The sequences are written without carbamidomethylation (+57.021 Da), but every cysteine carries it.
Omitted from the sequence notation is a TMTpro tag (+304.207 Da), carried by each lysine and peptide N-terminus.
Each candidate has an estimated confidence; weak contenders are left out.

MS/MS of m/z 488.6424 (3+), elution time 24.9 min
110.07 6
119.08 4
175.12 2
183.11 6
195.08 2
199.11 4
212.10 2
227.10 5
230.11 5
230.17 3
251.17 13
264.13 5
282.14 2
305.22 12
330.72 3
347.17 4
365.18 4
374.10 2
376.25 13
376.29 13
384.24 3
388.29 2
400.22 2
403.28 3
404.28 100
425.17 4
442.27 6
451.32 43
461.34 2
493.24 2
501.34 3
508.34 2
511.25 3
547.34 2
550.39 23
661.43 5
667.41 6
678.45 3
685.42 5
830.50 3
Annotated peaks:
404.28 → b1
451.32 → y1
550.39 → y2
376.29 → a1
305.22 → whole tag
667.41 → b4-H2O
661.43 → y3-NH3
685.42 → b4
264.13 → int. PPS-H2O
230.11 → int. TQ
511.25 → int. PPSTQ
678.45 → y3
501.34 → b2
282.14 → int. PPS
212.10 → int. TQ-H2O
Peptide: VPPSTQVK
Confidence: 0.99
Modifications: only the fixed ones; Chemical formula: C54[13C]14H116N12[15N]4O18; Calculated mass: 1462.9005 Da; Precursor error: +3.4 ppm; Explained intensity: 69%; Backbone bonds with an ion: 6 of 7; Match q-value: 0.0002; Species: Homo sapiens; Order not shown by the fragments: P3-S4

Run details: Sample: Homo sapiens. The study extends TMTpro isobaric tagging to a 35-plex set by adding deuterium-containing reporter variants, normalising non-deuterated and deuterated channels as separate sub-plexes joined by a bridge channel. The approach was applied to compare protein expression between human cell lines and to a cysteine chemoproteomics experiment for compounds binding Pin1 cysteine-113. Recorded for this sample: material: cells. Proteins were subjected to digestion with trypsin. Tandem mass spectra were obtained by HCD.